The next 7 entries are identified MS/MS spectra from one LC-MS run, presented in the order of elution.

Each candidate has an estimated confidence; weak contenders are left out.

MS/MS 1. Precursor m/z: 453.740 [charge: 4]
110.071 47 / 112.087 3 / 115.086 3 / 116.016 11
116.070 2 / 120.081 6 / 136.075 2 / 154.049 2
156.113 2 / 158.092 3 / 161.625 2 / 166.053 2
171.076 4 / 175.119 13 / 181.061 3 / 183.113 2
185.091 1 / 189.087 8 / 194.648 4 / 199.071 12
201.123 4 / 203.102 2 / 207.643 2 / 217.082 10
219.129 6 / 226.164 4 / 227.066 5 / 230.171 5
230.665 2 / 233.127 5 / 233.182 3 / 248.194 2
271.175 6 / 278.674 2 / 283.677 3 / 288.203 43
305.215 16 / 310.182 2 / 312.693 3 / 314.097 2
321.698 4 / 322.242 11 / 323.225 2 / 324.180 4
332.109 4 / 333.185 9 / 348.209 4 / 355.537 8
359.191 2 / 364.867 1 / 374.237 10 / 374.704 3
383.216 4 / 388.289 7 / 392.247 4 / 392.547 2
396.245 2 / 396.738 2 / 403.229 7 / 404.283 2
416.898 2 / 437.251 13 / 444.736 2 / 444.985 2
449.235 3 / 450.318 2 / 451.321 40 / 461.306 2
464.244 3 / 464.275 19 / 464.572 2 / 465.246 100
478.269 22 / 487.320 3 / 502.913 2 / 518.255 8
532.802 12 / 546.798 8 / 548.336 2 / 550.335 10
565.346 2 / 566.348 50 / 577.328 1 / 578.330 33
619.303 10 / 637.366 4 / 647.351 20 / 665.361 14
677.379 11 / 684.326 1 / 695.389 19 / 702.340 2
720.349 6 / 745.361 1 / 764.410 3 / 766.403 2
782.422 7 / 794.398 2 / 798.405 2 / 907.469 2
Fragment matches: y1 +R at 175.119; y2 +L at 288.203; y3 +D at 403.229; y4 +D at 518.255; y5 +T at 619.303; y6 +T at 720.349; b1 +(+304.21)-S at 392.247; b3(2+) +FR at 348.209; b4(2+) +P at 396.738; b5(2+) +Y at 478.269; b6(2+) +H at 546.798; b6(3+) at 364.867; y1-NH3 at 158.092; y2-NH3 at 271.175; y6-H2O at 702.340; parent-H2O(4+) at 449.235; int. TDD-H2O at 314.097; int. TDD at 332.109; imm. H at 110.071; imm. R-NH3 at 112.087; imm. F at 120.081; imm. Y at 136.075; whole tag at 305.215
Peptide: (+304.21)-SFRPYHTTDDLR (confident)

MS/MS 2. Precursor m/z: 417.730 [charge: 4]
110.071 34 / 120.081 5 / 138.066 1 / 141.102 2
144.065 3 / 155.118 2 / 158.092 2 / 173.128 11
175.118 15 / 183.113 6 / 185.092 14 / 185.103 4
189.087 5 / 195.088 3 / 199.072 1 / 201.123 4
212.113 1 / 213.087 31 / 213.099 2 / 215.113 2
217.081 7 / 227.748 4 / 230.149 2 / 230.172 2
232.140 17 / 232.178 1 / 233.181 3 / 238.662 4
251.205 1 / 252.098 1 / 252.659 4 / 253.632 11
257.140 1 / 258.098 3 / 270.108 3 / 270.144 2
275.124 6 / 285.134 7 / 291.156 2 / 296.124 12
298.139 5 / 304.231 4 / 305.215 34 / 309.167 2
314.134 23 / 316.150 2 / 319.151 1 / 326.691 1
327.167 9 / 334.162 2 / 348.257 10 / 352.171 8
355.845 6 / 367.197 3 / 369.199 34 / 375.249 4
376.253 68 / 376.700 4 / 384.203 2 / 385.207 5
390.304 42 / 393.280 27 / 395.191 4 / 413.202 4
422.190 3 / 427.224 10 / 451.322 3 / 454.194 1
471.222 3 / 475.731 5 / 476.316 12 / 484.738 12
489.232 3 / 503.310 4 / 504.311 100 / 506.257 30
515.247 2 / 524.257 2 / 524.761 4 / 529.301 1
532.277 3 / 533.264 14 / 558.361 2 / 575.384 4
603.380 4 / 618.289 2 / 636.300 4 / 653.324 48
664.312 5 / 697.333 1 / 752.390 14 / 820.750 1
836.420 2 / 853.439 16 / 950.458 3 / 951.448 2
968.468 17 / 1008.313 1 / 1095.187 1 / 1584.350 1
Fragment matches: y1 +R at 175.118; y2 +G at 232.140; y3 +H at 369.199; y3(2+) at 185.103; y4 +H at 506.257; y4(2+) at 253.632; y5 +F at 653.324; y5(2+) at 327.167; y6 +V at 752.390; y6(2+) at 376.700; y7 +T at 853.439; y7(2+) at 427.224; y8 +D at 968.468; y8(2+) at 484.738; y9(2+) +P at 533.264; y9(3+) at 355.845; b1 +(+304.21)-A at 376.253; b2 +Q at 504.311; b3 +V at 603.380; y1-NH3 at 158.092; y2-NH3 at 215.113; y3-NH3 at 352.171; y4-NH3 at 489.232; y5-NH3 at 636.300; y7-NH3 at 836.420; y8-H2O at 950.458; y8-NH3 at 951.448; y8-H2O(2+) at 475.731; y9-H2O(2+) at 524.257; a1 at 348.257; a2 at 476.316; a3 at 575.384; int. TV-CO at 173.128; int. TV-H2O at 183.113; int. PD-CO at 185.092; int. DT-CO at 189.087; int. HG at 195.088; int. DT-H2O at 199.072; int. TV at 201.123; int. PD at 213.087; int. DT at 217.081; int. FH-CO at 257.140; int. HH at 275.124; int. FH at 285.134; int. PDT-H2O at 296.124; int. DTV-H2O at 298.139; int. PDT at 314.134; int. DTV at 316.150; int. VFH at 384.203; int. VPDT at 413.202; int. FHH at 422.190; int. PDTVFH at 697.333; imm. H at 110.071; imm. F at 120.081; whole tag at 305.215
Peptide: (+304.21)-AQVPDTVFHHGR (confident)

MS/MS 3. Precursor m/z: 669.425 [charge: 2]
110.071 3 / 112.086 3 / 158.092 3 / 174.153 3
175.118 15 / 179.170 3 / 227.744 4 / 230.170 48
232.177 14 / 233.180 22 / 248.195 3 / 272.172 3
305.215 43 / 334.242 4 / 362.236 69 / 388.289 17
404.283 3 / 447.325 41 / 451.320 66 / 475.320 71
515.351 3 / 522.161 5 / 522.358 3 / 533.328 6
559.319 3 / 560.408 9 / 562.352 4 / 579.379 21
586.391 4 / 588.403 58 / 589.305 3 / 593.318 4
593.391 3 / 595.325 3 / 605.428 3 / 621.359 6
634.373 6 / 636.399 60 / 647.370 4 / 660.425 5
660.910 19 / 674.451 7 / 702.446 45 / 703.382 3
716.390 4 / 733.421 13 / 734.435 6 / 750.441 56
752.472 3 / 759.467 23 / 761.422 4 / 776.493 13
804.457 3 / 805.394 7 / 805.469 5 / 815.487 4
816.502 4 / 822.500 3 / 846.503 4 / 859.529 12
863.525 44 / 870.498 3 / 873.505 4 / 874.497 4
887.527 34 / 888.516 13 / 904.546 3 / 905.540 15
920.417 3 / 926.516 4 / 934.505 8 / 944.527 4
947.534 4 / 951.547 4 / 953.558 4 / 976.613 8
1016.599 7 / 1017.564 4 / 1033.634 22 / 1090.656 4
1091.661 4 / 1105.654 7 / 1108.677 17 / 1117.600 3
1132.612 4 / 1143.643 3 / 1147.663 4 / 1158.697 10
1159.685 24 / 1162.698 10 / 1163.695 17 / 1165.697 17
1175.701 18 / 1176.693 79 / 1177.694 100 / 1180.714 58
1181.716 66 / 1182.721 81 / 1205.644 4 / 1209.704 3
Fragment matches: y1 +K(+304.21) at 451.320; y2 +Q at 579.379; y3 +G at 636.399; y4 +N at 750.441; y5 +L at 863.525; y6 +I at 976.613; b1 +(+304.21)-G at 362.236; b2 +I at 475.320; b3 +L at 588.403; b4 +N at 702.446; b5 +G at 759.467; b6 +Q at 887.527; y2-NH3 at 562.352; y4-NH3 at 733.421; y5-NH3 at 846.503; b6-NH3 at 870.498; a1 at 334.242; a2 at 447.325; a3 at 560.408; a4 at 674.451; a6 at 859.529; parent-NH3(2+) at 660.910; whole tag at 305.215
Peptide: (+304.21)-GILNGQK(+304.21) (confident)

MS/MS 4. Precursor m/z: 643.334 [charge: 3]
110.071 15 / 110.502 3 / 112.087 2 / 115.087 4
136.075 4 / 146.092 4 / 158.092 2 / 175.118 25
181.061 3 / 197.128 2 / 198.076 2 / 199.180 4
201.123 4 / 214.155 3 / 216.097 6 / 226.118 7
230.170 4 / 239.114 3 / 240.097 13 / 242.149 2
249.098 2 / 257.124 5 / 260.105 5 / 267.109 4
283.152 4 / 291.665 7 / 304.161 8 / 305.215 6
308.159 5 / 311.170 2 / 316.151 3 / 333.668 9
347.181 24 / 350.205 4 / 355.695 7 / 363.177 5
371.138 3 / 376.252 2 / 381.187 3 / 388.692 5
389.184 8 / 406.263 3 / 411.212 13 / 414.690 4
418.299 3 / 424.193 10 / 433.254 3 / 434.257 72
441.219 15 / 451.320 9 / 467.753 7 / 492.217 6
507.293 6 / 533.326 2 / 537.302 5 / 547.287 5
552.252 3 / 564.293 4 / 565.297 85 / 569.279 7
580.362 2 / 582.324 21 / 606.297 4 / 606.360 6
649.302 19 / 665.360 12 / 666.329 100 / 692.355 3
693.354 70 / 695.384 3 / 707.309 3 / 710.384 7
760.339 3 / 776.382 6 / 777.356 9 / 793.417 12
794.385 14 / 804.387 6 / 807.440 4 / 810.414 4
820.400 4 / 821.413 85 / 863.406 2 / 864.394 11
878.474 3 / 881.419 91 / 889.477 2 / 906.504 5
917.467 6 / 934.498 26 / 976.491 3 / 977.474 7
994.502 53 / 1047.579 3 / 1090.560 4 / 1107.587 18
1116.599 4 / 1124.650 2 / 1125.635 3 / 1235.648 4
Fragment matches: y1 +R at 175.118; y2 +E at 304.161; y3 +H at 441.219; y4 +Q at 569.279; y5 +P at 666.329; y5(2+) at 333.668; y6 +Q at 794.385; y7 +S at 881.419; y8 +L at 994.502; y9 +L at 1107.587; y10 +Q at 1235.648; b1 +(+304.21)-E at 434.257; b2 +M at 565.297; b3 +Q at 693.354; b4 +Q at 821.413; b5 +L at 934.498; b6 +L at 1047.579; y1-NH3 at 158.092; y3-NH3 at 424.193; y4-NH3 at 552.252; y5-NH3 at 649.302; y6-H2O at 776.382; y6-NH3 at 777.356; y6-H2O(2+) at 388.692; y6-NH3(2+) at 389.184; y7-H2O at 863.406; y7-NH3 at 864.394; y8-H2O at 976.491; y8-NH3 at 977.474; y9-NH3 at 1090.560; b2-H2O at 547.287; b4-NH3 at 804.387; b5-NH3 at 917.467; b7-H2O at 1116.599; a1 at 406.263; a2 at 537.302; a3 at 665.360; a4 at 793.417; a5 at 906.504; int. LS at 201.123; int. QL-CO at 214.155; int. SQ at 216.097; int. QP at 226.118; int. HE-CO at 239.114; int. QL at 242.149; int. HE-H2O at 249.098; int. QQ at 257.124; int. MQ at 260.105; int. HE at 267.109; int. PQH at 363.177; int. PQHE at 492.217; imm. H at 110.071; imm. R-NH3 at 112.087; whole tag at 305.215
Peptide: (+304.21)-EMQQLLSQPQHER (confident)

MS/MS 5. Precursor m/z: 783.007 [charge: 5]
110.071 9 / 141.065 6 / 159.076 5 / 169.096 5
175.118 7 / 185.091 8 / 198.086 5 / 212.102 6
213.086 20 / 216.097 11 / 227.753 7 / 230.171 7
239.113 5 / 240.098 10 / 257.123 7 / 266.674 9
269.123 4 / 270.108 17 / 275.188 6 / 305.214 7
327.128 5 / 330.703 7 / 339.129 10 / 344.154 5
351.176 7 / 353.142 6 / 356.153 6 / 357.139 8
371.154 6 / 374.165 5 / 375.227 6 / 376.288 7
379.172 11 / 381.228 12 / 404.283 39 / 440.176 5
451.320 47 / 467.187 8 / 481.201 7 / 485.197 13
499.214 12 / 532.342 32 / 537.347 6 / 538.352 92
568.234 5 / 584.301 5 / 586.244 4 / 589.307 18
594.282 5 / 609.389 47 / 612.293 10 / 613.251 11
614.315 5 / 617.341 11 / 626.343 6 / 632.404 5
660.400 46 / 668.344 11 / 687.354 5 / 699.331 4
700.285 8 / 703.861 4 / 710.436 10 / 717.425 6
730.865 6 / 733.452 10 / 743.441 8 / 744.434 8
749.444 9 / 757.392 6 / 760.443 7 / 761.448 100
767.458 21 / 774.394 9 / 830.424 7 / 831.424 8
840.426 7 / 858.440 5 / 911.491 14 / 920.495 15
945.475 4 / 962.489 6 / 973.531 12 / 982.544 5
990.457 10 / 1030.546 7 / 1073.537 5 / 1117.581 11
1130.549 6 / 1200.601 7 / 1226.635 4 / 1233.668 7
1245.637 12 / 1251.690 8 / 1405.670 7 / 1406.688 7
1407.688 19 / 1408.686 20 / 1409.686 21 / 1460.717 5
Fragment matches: y1 +K(+304.21) at 451.320; y2 +S at 538.352; y3 +A at 609.389; y4 +T at 710.436; y5 +G at 767.458; y7 +SQ at 982.544; y10 +PAT at 1251.690; y10(2+) at 626.343; y16(2+) at 920.495; b1 +(+304.21)-V at 404.283; b2 +Q at 532.342; b3 +Q at 660.400; b4 +T at 761.448; b6 +PD at 973.531; b7 +G at 1030.546; b8 +S at 1117.581; b9 +Q at 1245.637; y5-H2O at 749.444; y5-H2O(2+) at 375.227; y10-H2O at 1233.668; y10-H2O(2+) at 617.341; y16-H2O(2+) at 911.491; b4-H2O at 743.441; a1 at 376.288; a3 at 632.404; a4 at 733.452; int. GT-H2O at 141.065; int. GT at 159.076; int. PA at 169.096; int. SP at 185.091; int. SQ-H2O at 198.086; int. PD at 213.086; int. SQ at 216.097; int. QQ at 257.123; int. PDG at 270.108; int. SQQ at 344.154; int. PDGS at 357.139; int. TPDG at 371.154; int. TSQG at 374.165; int. PSGH at 379.172; int. PDGSQ at 485.197; int. PDGTQ at 499.214; int. PSGHPL at 589.307; imm. H at 110.071; whole tag at 305.214
Peptide: (+304.21)-VQQTPDGSQQSPDGTQLPSGHPLPATSQGTASK(+304.21) (confident)

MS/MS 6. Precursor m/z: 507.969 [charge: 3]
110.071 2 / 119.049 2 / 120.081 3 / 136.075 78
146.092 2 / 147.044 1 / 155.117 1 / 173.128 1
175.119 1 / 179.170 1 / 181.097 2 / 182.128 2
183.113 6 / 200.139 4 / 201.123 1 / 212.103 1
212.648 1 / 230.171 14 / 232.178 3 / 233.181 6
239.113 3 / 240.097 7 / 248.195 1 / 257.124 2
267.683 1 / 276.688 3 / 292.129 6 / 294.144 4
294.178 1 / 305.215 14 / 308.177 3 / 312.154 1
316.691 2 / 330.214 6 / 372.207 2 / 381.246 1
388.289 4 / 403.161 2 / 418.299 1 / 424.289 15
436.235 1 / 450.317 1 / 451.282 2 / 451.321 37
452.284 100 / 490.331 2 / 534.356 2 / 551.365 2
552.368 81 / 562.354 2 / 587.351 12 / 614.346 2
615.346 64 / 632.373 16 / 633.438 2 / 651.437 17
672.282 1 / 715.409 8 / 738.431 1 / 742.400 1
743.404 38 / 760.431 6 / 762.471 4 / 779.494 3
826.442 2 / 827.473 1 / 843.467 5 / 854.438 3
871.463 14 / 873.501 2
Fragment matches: y1 +K(+304.21) at 451.321; y2 +T at 552.368; y2(2+) at 276.688; y3 +V at 651.437; y4 +Q at 779.494; b1 +(+304.21)-F at 452.284; b2 +Y at 615.346; b3 +Q at 743.404; b4 +Q at 871.463; y2-H2O at 534.356; y2-H2O(2+) at 267.683; y4-NH3 at 762.471; y4-H2O(2+) at 381.246; b4-NH3 at 854.438; a1 at 424.289; a2 at 587.351; a3 at 715.409; a4 at 843.467; int. VT-CO at 173.128; int. VT-H2O at 183.113; int. VT at 201.123; int. QQ at 257.124; int. YQ at 292.129; imm. F at 120.081; imm. Y at 136.075; whole tag at 305.215
Peptide: (+304.21)-FYQQVTK(+304.21) (confident)

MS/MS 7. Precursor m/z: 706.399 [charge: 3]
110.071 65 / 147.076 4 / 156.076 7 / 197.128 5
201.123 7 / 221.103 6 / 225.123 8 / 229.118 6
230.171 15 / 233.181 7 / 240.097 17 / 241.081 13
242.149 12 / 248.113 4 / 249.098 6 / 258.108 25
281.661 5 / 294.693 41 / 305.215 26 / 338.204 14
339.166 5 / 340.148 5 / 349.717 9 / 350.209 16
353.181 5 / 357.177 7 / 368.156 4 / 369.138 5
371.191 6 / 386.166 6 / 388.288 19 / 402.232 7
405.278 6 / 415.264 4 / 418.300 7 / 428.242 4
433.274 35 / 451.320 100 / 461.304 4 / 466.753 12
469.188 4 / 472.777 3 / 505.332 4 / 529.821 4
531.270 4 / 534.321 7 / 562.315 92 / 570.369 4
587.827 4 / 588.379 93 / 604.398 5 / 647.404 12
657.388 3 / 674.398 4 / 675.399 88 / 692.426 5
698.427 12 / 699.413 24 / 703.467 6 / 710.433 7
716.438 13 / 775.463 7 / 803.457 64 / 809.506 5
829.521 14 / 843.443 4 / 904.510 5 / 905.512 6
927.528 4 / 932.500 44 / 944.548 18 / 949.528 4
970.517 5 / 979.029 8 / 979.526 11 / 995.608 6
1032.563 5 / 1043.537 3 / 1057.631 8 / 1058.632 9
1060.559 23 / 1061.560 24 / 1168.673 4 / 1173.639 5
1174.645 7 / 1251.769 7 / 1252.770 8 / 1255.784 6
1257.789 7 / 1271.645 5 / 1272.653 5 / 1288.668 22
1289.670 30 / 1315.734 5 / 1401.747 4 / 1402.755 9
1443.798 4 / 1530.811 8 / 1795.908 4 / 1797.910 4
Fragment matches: y1 +K(+304.21) at 451.320; y2 +H at 588.379; y2(2+) at 294.693; y3 +Q at 716.438; y4 +L at 829.521; y4(2+) at 415.264; y5 +D at 944.548; y5(2+) at 472.777; y6 +L at 1057.631; b1 +(+304.21)-Q at 433.274; b2 +E at 562.315; b3 +L at 675.399; b4 +Q at 803.457; b5 +E at 932.500; b6 +Q at 1060.559; b7 +L at 1173.639; b8 +D at 1288.668; b9 +L at 1401.747; y2-H2O at 570.369; y3-H2O at 698.427; y3-NH3 at 699.413; y3-NH3(2+) at 350.209; y5-NH3 at 927.528; y7-NH3 at 1168.673; b3-H2O at 657.388; b6-NH3 at 1043.537; b8-NH3 at 1271.645; a1 at 405.278; a2 at 534.321; a3 at 647.404; a4 at 775.463; a5 at 904.510; a6 at 1032.563; int. LD-CO at 201.123; int. LD at 229.118; int. QE-H2O at 240.097; int. LQ at 242.149; int. QE at 258.108; int. ELQ-H2O at 353.181; int. QLD at 357.177; int. QEQ-H2O at 368.156; int. ELQ at 371.191; int. QEQ at 386.166; imm. H at 110.071; whole tag at 305.215; a5 iso1 at 905.512; y6 iso1 at 1058.632; b6 iso1 at 1061.560; b8-NH3 iso1 at 1272.653; b8 iso1 at 1289.670
Peptide: (+304.21)-QELQEQLDLQHK(+304.21) (confident)

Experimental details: The sample analysed here came from Homo sapiens. Sample conditions: material: cells. The enzyme used for digestion was trypsin. MS/MS fragmentation: HCD.